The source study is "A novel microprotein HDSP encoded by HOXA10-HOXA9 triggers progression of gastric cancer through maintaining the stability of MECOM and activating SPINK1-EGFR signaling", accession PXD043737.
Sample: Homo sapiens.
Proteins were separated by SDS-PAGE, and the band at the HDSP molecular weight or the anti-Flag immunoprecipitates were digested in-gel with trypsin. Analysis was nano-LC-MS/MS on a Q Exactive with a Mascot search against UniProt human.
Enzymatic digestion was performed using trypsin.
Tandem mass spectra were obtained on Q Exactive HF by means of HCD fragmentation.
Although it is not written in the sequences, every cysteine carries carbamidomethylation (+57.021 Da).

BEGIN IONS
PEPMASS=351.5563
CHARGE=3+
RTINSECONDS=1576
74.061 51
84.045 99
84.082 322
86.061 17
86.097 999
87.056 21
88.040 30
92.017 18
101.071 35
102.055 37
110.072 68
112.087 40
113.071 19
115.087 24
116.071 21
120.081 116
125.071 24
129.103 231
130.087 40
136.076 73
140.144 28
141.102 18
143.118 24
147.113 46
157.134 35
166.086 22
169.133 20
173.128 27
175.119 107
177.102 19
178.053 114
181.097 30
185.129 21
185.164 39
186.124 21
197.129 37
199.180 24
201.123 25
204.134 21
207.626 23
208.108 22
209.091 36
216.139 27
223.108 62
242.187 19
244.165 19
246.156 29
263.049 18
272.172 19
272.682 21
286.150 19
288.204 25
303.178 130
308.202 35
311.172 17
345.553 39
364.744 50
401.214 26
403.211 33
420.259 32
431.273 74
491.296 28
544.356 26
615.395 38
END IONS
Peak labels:
175.119 y1
246.156 y2
303.178 y3
431.273 y4
216.139 y4^2
544.356 y5
272.682 y5^2
615.395 y6
308.202 y6^2
364.744 y7^2
286.150 y3-NH3
207.626 y4-NH3^2
208.108 b2-H2O
209.091 b2-NH3
420.259 b4-H2O
491.296 b5-H2O
101.071 a1
345.553 parent-H2O^3
157.134 internal LA-CO
169.133 internal PV-CO
185.129 internal LA
186.124 internal KG
197.129 internal PV
242.187 internal IK
84.045 immonium Q-NH3
84.082 immonium K-NH3
86.097 immonium L/I
112.087 immonium R-NH3
Assignment: QPVLAIKGAR, high, 99%
PTMs: none; Chemical formula: C47H85N15O12; Theoretical neutral mass: 1051.6502 Da; Error: -3.0 ppm; Backbone bonds with an ion: 7 of 9; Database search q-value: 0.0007; From protein: Replication protein A 70 kDa DNA-binding subunit (RPA1, P27694); Location: 373-382; Order not fixed by the main ion series: Q1-V3